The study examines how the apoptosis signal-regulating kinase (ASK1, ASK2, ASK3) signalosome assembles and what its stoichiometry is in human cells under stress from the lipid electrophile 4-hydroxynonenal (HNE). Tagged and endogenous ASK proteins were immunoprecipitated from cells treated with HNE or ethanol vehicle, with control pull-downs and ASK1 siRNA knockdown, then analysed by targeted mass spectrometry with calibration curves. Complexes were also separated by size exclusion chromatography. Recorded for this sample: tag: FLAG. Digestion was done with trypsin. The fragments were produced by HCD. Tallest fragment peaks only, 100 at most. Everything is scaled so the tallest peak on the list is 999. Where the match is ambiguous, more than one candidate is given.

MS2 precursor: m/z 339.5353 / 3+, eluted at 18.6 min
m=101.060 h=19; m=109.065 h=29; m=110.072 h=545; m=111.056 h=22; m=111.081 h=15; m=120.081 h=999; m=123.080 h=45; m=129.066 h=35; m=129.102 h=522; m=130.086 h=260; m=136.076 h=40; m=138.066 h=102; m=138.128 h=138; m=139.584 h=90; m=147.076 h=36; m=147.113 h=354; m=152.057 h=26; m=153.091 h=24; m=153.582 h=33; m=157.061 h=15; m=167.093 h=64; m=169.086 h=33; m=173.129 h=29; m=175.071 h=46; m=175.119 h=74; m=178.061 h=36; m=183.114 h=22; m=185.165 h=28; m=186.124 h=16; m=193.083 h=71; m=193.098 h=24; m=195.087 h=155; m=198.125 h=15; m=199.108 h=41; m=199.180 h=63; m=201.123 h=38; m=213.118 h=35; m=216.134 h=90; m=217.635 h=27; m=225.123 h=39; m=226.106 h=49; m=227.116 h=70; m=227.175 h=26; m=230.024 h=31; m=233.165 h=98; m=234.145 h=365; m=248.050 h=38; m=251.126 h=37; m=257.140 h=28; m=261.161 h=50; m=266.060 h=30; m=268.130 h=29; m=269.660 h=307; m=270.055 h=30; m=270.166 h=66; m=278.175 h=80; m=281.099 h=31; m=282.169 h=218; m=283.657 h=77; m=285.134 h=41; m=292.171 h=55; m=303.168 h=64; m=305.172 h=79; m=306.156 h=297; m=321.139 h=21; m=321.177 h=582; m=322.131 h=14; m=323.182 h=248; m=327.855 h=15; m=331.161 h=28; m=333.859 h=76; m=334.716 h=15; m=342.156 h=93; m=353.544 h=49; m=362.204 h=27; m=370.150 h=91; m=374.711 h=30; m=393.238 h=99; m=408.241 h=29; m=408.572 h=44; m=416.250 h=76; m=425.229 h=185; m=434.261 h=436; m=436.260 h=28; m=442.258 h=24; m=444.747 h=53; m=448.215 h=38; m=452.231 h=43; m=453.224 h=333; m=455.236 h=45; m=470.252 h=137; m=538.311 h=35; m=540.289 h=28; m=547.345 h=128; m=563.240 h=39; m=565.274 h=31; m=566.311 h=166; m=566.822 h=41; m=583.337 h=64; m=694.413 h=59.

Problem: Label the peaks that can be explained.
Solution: y1 at 147.113 | y2 at 234.145 | y3 at 321.177 | y4 at 434.261 | y4 2+ at 217.635 | y5 at 547.345 | y6 at 694.413 | y8 2+ at 444.747 | b2 at 186.124 | b3 at 323.182 | b4 at 470.252 | b5 at 583.337 | b5 2+ at 292.171 | y1-H2O at 129.102 | y1-NH3 at 130.086 | y2-H2O at 216.134 | y3-H2O at 303.168 | y4-H2O at 416.250 | b3-H2O at 305.172 | b3-NH3 at 306.156 | b3-H2O 2+ at 153.091 | b3-NH3 2+ at 153.582 | b4-NH3 at 453.224 | b4-NH3 2+ at 227.116 | b5-NH3 at 566.311 | b5-NH3 2+ at 283.657 | a4 at 442.258 | p-NH3 3+ at 333.859 | int SS-CO at 147.076 | int SS-H2O at 157.061 | int GH-CO at 167.093 | int LS-CO at 173.129 | int SS at 175.071 | int LS-H2O at 183.114 | int GH at 195.087 | int LL-CO at 199.180 | int LS at 201.123 | int LL at 227.175 | int FL-CO at 233.165 | int HF-CO at 257.140 | int FL at 261.161 | int HF at 285.134 | int GHF at 342.156 | imm H at 110.072 | imm F at 120.081

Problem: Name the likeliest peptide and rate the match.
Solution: KGHFLLSSK (99%)

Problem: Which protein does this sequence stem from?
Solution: E3 ubiquitin-protein ligase TRIM21 (TRIM21, P19474), residues 366 to 374.

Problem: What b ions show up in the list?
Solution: b2, b3, b4 and b5.

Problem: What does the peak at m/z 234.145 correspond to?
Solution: m/z 234.145 corresponds to y2, i.e. the last 2 residues (SK), charge 1+.